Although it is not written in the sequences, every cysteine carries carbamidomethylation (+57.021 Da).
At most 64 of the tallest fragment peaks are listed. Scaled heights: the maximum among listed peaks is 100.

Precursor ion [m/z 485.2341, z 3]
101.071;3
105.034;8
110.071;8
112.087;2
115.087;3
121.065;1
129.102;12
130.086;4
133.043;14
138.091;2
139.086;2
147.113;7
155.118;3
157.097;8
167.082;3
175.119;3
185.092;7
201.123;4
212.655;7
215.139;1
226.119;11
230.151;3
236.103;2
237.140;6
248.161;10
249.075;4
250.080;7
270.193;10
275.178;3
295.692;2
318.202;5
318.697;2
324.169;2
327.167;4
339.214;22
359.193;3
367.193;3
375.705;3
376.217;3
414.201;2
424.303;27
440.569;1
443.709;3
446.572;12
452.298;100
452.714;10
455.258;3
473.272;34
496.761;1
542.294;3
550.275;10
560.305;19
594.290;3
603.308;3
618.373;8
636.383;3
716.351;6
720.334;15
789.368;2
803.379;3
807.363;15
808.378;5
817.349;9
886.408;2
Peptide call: RIS[Phospho]IPSCSPQTK, very high, 99%
Formula: C57H101N18O22PS; Theoretical neutral mass: 1452.6796 Da; Error: +0.6 ppm; Protein match: G-protein coupled receptors family 3 profile domain-containing protein (gpr-158, O45500); Protein's organism: Caenorhabditis elegans; Observed mass: 1452.680 Da; Residues the ladder does not order: R1-I2, S3-I4
Annotated peaks:
452.298	b4-H3PO4
473.272	y4
339.214	b3-H3PO4
560.305	y5
807.363	y7
720.334	y6
133.043	imm C(cam)
129.102	y1-H2O
226.119	internal-PQ
550.275	b4
270.193	b2
248.161	y2
452.714	y8^2+
157.097	internal-PS-CO
147.113	y1
185.092	internal-PS
716.351	b6-H2O
237.140	y4^2+
130.086	y1-NH3
327.167	internal-PQT
443.709	y8-H2O^2+
101.071	imm Q
230.151	y2-H2O
542.294	y5-H2O
636.383	b6-H3PO4
455.258	y4-H2O
167.082	internal-PS-H2O
275.178	b5-H3PO4^2+
359.193	y3-NH3
376.217	y3
318.697	b6-H3PO4^2+
112.087	imm R-NH3
886.408	y8-H2O
414.201	internal-SPQT
324.169	b5^2+

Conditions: The sample was sourced from Caenorhabditis elegans. Sample conditions: material: whole animals, neuronal proteins labelled by TurboID; genotype: pan-neuronal pkc-1(A160E) gain of function; pan-neuronal TurboID; time: young adult; extract: streptavidin-enriched proteins, phosphopeptides. The protease here was trypsin. Precursors were fragmented using HCD; instrument: Q Exactive HF.